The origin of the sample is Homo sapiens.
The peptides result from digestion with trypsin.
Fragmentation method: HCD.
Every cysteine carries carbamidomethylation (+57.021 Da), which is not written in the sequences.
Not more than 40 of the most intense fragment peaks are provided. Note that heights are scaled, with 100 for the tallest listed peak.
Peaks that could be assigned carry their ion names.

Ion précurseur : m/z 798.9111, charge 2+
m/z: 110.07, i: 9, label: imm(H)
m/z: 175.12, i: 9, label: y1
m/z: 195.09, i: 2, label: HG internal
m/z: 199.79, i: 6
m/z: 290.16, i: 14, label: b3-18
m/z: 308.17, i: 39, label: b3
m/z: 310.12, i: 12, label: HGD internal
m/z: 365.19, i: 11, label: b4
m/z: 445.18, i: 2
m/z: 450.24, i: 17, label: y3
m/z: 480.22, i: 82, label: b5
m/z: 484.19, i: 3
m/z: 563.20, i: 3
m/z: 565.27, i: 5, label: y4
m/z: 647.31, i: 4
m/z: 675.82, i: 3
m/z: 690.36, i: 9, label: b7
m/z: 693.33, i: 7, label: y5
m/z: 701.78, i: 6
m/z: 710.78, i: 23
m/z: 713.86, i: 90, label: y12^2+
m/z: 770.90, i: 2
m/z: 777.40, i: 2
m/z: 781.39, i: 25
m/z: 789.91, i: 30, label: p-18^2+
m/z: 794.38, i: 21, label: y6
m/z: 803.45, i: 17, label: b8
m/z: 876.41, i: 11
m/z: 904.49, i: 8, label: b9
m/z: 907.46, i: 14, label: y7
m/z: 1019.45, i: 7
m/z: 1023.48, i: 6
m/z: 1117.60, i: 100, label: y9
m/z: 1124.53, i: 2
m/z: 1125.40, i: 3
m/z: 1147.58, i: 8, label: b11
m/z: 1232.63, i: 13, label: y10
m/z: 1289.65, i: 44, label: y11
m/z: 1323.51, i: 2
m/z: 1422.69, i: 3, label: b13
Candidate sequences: {"GLHGDPLLTQDFQR": 0.99}
Calculated mass: 1595.8056 Da
Precursor mass error: +1.3 ppm
Cleavages seen: 10 of 13
Organism: Homo sapiens
Order not shown by the fragments: G1-L2, P6-L7, F12-Q13